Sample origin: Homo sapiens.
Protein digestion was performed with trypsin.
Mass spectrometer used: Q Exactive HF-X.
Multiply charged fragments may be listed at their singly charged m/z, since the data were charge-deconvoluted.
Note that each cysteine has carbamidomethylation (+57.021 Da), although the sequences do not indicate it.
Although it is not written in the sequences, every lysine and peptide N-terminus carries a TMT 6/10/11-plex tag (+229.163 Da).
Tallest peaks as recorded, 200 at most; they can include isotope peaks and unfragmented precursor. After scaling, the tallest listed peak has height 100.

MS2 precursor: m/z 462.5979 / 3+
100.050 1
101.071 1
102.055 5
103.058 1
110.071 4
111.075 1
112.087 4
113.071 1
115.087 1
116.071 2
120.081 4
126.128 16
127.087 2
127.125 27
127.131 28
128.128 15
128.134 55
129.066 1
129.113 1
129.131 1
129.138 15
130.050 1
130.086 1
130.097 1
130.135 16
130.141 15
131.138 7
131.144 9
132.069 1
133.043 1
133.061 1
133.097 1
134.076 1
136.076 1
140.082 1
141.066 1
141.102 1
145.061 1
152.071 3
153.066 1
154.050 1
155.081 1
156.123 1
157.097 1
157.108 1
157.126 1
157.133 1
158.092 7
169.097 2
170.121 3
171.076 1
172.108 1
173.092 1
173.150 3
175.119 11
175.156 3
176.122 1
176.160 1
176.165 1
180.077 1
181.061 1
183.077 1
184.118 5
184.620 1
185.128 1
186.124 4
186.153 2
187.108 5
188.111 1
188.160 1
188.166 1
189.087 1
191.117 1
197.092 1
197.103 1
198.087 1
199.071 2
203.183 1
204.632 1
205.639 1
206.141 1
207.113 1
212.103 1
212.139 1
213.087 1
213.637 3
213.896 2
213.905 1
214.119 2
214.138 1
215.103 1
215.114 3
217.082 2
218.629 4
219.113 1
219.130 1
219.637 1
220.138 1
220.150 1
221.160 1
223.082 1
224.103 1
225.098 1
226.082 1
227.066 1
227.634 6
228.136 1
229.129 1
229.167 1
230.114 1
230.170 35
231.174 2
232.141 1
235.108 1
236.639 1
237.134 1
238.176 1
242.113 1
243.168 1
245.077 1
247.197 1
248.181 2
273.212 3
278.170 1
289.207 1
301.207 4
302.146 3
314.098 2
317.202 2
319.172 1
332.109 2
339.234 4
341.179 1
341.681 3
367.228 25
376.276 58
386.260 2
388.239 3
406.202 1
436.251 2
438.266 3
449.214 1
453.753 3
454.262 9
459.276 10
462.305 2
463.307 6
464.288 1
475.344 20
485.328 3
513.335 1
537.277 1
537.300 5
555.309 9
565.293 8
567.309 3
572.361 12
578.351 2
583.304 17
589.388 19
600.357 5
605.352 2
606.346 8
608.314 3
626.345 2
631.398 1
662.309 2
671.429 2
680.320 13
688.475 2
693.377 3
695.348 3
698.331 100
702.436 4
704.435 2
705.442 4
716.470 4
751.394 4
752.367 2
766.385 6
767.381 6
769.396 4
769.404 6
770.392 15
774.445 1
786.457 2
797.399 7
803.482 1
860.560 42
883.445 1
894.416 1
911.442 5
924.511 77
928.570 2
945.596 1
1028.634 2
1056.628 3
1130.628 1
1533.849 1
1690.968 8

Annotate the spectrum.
{"376.276": "y1 +K", "475.344": "y2 +V", "238.176": "y2 2+", "589.388": "y3 +N", "803.482": "y5 +DV", "367.228": "b1 +H", "184.118": "b1 2+", "454.262": "b2 +S", "227.634": "b2 2+", "583.304": "b3 +E", "698.331": "b4 +D", "797.399": "b5 +V", "911.442": "b6 +N", "572.361": "y3-NH3", "671.429": "y4-NH3", "786.457": "y5-NH3", "436.251": "b2-H2O", "218.629": "b2-H2O 2+", "565.293": "b3-H2O", "680.320": "b4-H2O", "894.416": "b6-NH3", "339.234": "a1", "555.309": "a3", "769.404": "a5", "883.445": "a6", "186.124": "int. VN-CO", "187.108": "int. DV-CO", "189.087": "int. SE-CO", "199.071": "int. SE-H2O", "214.119": "int. VN", "215.103": "int. DV", "217.082": "int. SE", "227.066": "int. ED-H2O", "245.077": "int. ED", "314.098": "int. SED-H2O", "332.109": "int. SED", "102.055": "imm E", "110.071": "imm H", "230.170": "whole tag", "126.128": "reporter ion", "127.125": "reporter ion", "127.131": "reporter ion", "128.128": "reporter ion", "128.134": "reporter ion", "129.131": "reporter ion", "129.138": "reporter ion", "130.135": "reporter ion", "130.141": "reporter ion", "131.138": "reporter ion", "131.144": "reporter ion", "103.058": "imm E iso1", "111.075": "imm H iso1", "184.620": "b1 2+ iso1", "188.111": "int. DV-CO iso1", "219.130": "b2-H2O 2+ iso1", "228.136": "b2 2+ iso1", "231.174": "whole tag iso1"}

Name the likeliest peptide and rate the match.
#1 HSEDVNVK (99%)

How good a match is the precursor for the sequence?
The computed m/z is 462.5978; the error is therefore +0.2 ppm.

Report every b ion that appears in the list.
b1, b2, b3, b4, b5 and b6.

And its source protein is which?
Monocarboxylate transporter 2 (SLC16A7, O60669), residues 456 to 463.

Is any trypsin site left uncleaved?
No site was missed.